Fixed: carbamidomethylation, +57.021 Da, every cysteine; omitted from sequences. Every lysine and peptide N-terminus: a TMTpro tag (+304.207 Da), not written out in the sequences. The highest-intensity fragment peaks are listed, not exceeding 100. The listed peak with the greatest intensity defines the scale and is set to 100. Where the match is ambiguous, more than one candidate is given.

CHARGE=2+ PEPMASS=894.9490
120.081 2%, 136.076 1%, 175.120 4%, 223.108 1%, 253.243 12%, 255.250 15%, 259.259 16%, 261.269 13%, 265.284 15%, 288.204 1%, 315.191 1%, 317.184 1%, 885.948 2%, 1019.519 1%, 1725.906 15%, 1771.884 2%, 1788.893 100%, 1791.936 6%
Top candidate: CSAFMTSPVTDLR 90%
Formula: C70[13C]7H126N18[15N]2O24S2; Theoretical neutral mass: 1787.8871 Da; Mass error: -2.0 ppm; Bonds covered: 3 of 12; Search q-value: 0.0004; Precursor neutral mass: 1787.883 Da; Order not fixed by the main ion series: C1-F4, M5-D11
Matched peaks:
  120.081 F immonium
  175.120 y1
  288.204 y2
  885.948 precursor-18^2
  1019.519 y9
  1788.893 precursor

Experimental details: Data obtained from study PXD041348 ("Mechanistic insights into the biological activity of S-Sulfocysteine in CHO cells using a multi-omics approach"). The origin of the sample is Cricetulus griseus. Experimental condition: run type: fraction series; strain: CHO-K1 GS; material: cells; extract: tryptic peptides, high pH reversed-phase fraction; fraction: fraction 3. Cleaved with trypsin. Source instrument: timsTOF Pro.